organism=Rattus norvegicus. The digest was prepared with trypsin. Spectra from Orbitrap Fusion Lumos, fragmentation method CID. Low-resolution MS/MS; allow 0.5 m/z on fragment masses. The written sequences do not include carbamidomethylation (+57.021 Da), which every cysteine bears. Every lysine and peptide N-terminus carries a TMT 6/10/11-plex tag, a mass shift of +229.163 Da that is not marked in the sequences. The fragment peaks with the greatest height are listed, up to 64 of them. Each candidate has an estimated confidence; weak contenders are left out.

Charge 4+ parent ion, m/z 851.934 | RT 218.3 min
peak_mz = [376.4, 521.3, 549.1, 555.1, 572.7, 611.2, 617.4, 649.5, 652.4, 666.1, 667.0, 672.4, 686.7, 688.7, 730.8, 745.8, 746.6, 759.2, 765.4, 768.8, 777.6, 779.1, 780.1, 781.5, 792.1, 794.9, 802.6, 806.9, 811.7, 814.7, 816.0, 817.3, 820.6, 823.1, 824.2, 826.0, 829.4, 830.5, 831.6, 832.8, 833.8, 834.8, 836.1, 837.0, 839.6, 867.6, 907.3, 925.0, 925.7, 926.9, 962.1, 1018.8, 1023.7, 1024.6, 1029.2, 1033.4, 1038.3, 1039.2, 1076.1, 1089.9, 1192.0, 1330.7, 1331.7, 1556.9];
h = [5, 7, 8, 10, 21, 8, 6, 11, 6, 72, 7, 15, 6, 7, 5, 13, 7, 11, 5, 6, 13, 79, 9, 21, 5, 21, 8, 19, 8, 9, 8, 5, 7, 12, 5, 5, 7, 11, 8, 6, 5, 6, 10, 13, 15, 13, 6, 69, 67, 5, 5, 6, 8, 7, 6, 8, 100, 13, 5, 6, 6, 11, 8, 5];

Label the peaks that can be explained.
{"b6++": 572.7, "y10++": 617.4, "y5+": 652.4, "y11++": 666.1, "b8++": 672.4, "b9++": 745.8, "y6+": 765.4, "y13++": 779.1, "b10++": 781.5, "b3-H2O+": 811.7, "b11-H2O++": 823.1, "b3+": 829.4, "y14++": 836.1, "b12++": 867.6, "b13++": 925.0, "y8+": 1023.7, "b15-H2O++": 1029.2, "b15++": 1038.3, "b18++": 1192.0, "y11+": 1330.7, "y11+ isotope": 1331.7, "y13+": 1556.9}

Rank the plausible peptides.
KEIEDAAQFATADPEPPLEELGYHIY, 99%

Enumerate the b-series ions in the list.
b3, b6, b8, b9, b10, b12, b13, b15 and b18.